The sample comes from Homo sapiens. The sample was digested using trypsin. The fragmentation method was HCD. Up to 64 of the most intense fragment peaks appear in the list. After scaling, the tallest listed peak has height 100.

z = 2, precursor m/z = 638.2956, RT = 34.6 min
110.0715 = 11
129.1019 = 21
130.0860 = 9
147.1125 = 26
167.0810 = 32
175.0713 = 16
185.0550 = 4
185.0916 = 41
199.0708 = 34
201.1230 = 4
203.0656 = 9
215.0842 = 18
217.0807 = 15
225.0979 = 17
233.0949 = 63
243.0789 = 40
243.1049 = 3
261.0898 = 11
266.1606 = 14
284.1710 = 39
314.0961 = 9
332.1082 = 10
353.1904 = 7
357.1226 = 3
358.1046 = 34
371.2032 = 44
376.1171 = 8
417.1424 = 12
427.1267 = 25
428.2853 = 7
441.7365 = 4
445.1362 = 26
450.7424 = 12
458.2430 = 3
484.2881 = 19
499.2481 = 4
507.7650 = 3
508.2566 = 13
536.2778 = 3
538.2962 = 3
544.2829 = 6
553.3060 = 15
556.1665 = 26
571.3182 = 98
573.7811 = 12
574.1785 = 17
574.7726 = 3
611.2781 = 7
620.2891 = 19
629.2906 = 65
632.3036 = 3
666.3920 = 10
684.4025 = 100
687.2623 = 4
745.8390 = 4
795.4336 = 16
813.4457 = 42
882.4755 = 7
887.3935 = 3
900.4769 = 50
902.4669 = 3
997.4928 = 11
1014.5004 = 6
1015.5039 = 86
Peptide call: EMN[Deamidated]SELSLSHK
ID confidence: 99%
Modified residues: deamidation on N3
Chemical formula: C52H86N14O21S
Observed mass: 1274.577 Da
Fragment matches: immonium H = 110.0715, y1-H2O = 129.1019, y1-NH3 = 130.0860, y1 = 147.1125, int N[Deamidated]S-CO = 175.0713, int N[Deamidated]S-H2O = 185.0550, int SE-H2O = 199.0708, int LS = 201.1230, int N[Deamidated]S = 203.0656, int SE = 217.0807, int SH = 225.0979, a2 = 233.0949, b2-H2O = 243.0789, b2 = 261.0898, y2-H2O = 266.1606, y2 = 284.1710, int N[Deamidated]SE-H2O = 314.0961, int N[Deamidated]SE = 332.1082, y3-H2O = 353.1904, b3-H2O = 358.1046, y3 = 371.2032, b3 = 376.1171, y8-H2O(2+) = 441.7365, b4-H2O = 445.1362, y8(2+) = 450.7424, y4 = 484.2881, y9-H2O(2+) = 499.2481, y9(2+) = 508.2566, y5-H2O = 553.3060, y5 = 571.3182, y10(2+) = 573.7811, b5-H2O = 574.1785, precursor-H2O(2+) = 629.2906, y6-H2O = 666.3920, y6 = 684.4025, b6-H2O = 687.2623, y7-H2O = 795.4336, y7 = 813.4457, y8 = 900.4769, y9-H2O = 997.4928, y9 = 1015.5039